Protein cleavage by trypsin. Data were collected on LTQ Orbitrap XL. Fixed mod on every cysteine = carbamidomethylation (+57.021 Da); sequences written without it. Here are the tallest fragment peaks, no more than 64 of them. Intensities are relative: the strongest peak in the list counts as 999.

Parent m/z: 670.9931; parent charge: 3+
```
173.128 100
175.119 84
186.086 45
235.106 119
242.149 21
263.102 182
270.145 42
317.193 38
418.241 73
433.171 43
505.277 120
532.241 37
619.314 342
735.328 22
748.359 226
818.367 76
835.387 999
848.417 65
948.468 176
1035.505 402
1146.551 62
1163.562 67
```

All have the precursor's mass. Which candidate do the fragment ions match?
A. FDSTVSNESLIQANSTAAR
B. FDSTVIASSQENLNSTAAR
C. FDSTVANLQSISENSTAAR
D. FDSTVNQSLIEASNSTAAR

C = FDSTVANLQSISENSTAAR. Matched fragment ions of the b and y series: 6 for A, 6 for B, 13 for C and 6 for D.

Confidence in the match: secure
Fragment ions: 175.119 is y1; 186.086 is internal AN; 235.106 is a2; 242.149 is internal LQ; 263.102 is b2; 317.193 is y3; 418.241 is y4; 433.171 is b4-H2O; 505.277 is y5; 532.241 is b5-H2O; 619.314 is y6; 735.328 is b7; 748.359 is y7; 818.367 is y8-NH3; 835.387 is y8; 848.417 is b8; 948.468 is y9; 1035.505 is y10; 1146.551 is y11-NH3; 1163.562 is y11